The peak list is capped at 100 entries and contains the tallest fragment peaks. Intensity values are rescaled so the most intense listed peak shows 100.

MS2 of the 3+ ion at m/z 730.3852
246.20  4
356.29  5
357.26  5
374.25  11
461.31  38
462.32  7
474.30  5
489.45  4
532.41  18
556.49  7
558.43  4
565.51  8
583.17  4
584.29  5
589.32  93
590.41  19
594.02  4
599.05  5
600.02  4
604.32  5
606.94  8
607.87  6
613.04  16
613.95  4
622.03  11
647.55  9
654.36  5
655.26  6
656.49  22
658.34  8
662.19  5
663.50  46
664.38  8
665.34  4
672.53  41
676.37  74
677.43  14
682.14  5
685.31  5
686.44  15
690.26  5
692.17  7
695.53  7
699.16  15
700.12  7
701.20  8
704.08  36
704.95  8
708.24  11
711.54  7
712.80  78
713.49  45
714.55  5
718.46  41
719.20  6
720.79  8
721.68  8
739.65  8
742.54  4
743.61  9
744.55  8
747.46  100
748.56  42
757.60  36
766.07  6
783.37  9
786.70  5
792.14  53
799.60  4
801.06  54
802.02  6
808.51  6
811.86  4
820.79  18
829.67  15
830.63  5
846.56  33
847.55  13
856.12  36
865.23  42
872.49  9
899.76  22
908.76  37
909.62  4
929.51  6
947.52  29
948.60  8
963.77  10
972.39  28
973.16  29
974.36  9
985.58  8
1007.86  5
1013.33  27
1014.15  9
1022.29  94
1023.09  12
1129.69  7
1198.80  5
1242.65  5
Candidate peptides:
#1 IENNSKGEIGSLTVASGASQVK (99%)
Precursor mass error: +0.1 ppm
Intensity explained: 62%
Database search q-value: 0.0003
Observed mass: 2188.134 Da
Order taken from the database: I1-K6, G7-E8, G10-L12
Marked peaks: 246.20 is y2 | 374.25 is y3 | 461.31 is y4 | 532.41 is y5 | 589.32 is y6 | 676.37 is y7 | 747.46 is y8 | 846.56 is y9 | 947.52 is y10 | 474.30 is y10(2+) | 686.44 is b6 | 872.49 is b8 | 985.58 is b9 | 1242.65 is b12 | 622.03 is b12(2+) | 672.53 is b13(2+) | 757.60 is b15(2+) | 801.06 is b16(2+) | 829.67 is b17(2+) | 865.23 is b18(2+) | 908.76 is b19(2+) | 972.39 is b20(2+) | 1022.29 is b21(2+) | 356.29 is y3-H2O | 929.51 is y10-H2O | 743.61 is y16-H2O(2+) | 613.04 is b12-H2O(2+) | 663.50 is b13-H2O(2+) | 792.14 is b16-H2O(2+) | 856.12 is b18-H2O(2+) | 658.34 is y7-H2O or a6 | 462.32 is y4 13C | 590.41 is y6 13C | 677.43 is y7 13C | 748.56 is y8 13C | 847.55 is y9 13C | 948.60 is y10 13C

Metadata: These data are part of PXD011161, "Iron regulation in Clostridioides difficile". This one is from Clostridioides difficile 050-P50-2011. Recorded for this sample: material: cells (cytoplasmic proteome); genotype: wild type; treatment: low iron; dose: 0.2 µM iron; time: exponential growth phase; medium: Clostridium difficile minimal medium (CDMM). Cleavage enzyme: trypsin. The fragmentation method was CID, and the measurements were made on LTQ Orbitrap Elite. Fragment masses are of low resolution, good to about 0.5 m/z.